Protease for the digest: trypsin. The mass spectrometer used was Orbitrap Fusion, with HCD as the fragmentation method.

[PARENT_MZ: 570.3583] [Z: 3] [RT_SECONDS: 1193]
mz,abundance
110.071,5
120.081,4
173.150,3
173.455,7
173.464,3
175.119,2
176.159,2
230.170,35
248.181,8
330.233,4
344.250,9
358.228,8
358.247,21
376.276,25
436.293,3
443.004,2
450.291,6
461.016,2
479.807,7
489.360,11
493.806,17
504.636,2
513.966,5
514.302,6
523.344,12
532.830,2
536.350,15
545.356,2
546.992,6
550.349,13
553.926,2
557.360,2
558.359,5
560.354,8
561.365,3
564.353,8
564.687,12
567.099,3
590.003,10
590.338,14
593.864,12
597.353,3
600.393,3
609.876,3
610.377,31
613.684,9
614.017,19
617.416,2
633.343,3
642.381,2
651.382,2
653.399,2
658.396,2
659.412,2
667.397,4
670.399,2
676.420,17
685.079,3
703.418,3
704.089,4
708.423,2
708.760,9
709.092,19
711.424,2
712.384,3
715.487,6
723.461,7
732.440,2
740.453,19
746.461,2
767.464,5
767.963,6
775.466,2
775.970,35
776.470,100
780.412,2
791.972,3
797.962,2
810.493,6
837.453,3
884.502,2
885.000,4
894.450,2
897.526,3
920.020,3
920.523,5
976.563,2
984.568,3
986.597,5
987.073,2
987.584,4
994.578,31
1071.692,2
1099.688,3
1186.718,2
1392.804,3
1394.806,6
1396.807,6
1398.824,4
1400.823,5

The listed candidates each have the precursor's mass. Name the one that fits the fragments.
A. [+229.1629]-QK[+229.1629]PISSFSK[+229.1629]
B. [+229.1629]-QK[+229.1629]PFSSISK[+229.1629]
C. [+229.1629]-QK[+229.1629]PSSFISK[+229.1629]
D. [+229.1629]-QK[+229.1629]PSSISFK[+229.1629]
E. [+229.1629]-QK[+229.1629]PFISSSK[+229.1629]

Selected: D, [+229.1629]-QK[+229.1629]PSSISFK[+229.1629]. b and y ions matched in the spectrum: 11 for A, 8 for B, 13 for C, 19 for D and 9 for E.

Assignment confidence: 0.99
Explained peaks:
ion	m/z
imm(F)	120.081
tag ion	230.170
a1	330.233
b1	358.228
b2 2+	358.247
y1	376.276
b4 2+	450.291
b5 2+	493.806
y2	523.344
b6 2+	550.349
parent-H2O 3+	564.353
parent-NH3 3+	564.687
b7 2+	593.864
y3	610.377
b8-H2O 2+	658.396
b8 2+	667.397
y8 2+	676.420
b2	715.487
y4	723.461
y5	810.493
y6	897.526
y7-H2O	976.563
b5	986.597
y7	994.578
a6	1071.692
b6	1099.688
b7	1186.718